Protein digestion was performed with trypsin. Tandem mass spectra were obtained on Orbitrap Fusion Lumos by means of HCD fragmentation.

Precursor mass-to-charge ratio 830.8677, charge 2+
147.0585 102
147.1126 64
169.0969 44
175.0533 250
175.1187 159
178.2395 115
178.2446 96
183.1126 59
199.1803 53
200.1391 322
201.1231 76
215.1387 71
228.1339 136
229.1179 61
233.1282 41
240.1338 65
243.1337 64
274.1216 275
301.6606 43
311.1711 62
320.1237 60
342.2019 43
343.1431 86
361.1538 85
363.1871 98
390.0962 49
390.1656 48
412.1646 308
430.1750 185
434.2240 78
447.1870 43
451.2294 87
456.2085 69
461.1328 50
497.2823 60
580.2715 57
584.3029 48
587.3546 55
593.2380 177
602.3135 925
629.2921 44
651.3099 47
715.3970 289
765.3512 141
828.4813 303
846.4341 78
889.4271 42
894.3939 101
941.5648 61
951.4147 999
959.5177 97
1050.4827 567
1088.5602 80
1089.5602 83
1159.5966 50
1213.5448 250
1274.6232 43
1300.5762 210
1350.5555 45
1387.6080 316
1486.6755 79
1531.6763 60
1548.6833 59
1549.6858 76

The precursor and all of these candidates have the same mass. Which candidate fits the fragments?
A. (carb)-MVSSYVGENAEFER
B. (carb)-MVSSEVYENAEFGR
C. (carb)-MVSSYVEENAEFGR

Answer: A ((carb)-MVSSYVGENAEFER).

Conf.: 0.90
What each peak is: [(951.4147, "y8"), (1050.4827, "y9"), (1387.6080, "y12"), (274.1216, "b2"), (175.0533, "b1"), (1213.5448, "y10"), (1300.5762, "y11"), (430.1750, "b4-H2O"), (593.2380, "b5-H2O"), (175.1187, "y1"), (765.3512, "y6"), (147.0585, "a1"), (894.3939, "y7"), (451.2294, "y3"), (343.1431, "b3-H2O"), (361.1538, "b3"), (1486.6755, "y13"), (580.2715, "y4"), (651.3099, "y5")]